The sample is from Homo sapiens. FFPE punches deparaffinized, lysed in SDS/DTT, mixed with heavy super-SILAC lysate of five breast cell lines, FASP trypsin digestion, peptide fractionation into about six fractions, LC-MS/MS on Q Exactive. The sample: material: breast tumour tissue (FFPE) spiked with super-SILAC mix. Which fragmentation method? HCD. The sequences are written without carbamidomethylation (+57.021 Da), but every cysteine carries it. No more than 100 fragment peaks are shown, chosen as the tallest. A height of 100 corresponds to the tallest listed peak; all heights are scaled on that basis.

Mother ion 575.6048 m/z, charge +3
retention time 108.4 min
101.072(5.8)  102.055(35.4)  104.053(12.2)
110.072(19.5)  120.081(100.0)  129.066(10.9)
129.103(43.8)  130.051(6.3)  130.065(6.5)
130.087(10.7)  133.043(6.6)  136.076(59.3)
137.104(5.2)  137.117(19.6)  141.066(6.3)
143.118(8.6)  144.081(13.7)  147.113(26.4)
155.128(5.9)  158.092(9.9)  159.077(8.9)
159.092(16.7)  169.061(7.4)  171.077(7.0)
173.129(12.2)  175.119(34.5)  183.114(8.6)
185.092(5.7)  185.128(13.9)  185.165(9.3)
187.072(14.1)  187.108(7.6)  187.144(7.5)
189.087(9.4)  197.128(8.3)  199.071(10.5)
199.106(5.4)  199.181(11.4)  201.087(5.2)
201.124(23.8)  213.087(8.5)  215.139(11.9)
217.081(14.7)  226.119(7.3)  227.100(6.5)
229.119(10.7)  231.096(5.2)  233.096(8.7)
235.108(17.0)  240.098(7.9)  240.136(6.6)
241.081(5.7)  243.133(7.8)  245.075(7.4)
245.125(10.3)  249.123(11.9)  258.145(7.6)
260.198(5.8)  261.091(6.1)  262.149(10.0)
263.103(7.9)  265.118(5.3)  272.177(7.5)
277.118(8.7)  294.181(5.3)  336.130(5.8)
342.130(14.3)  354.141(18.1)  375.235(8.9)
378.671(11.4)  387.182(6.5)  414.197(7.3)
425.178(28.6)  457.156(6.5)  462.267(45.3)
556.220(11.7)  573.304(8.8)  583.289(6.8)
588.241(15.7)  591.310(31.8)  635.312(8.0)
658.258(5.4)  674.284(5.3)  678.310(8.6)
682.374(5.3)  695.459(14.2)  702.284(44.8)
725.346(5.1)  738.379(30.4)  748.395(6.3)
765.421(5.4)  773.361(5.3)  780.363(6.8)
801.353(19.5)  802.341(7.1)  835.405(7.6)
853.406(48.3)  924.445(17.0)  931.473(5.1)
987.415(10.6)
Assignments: y1 175.119; y2 262.149; y3 375.235; y4 462.267; y5 591.310; y6 738.379; y7 853.406; y8 924.445; b2 217.081; b3 354.141; b4 425.178; b5 588.241; b6 702.284; b7 801.353; b9 987.415; y1-NH3 158.092; y2-NH3 245.125; y5-H2O 573.304; b2-H2O 199.071; b3-H2O 336.130; a2 189.087; a7 773.361; internal AD-CO 159.077; internal SL-CO 173.129; internal SL-H2O 183.114; internal AD 187.072; internal SL 201.124; internal AY 235.108; internal FE-CO 249.123; internal DF 263.103; internal FE 277.118; imm E 102.055; imm H 110.072; imm F 120.081; imm Y 136.076
Potential peptides:
#1 DTHAYNVADFESLSR: 0.99
Formula: C74H109N21O27 | Theoretical neutral mass: 1723.7802 Da | Error: +7.2 ppm | Explained intensity: 57% | Source protein: Collagen alpha-1(XII) chain (COL12A1, Q99715) | Residues: 1352-1366 | Taxon: Homo sapiens | Measured neutral mass: 1723.793 Da | Order not shown by the fragments: D1-T2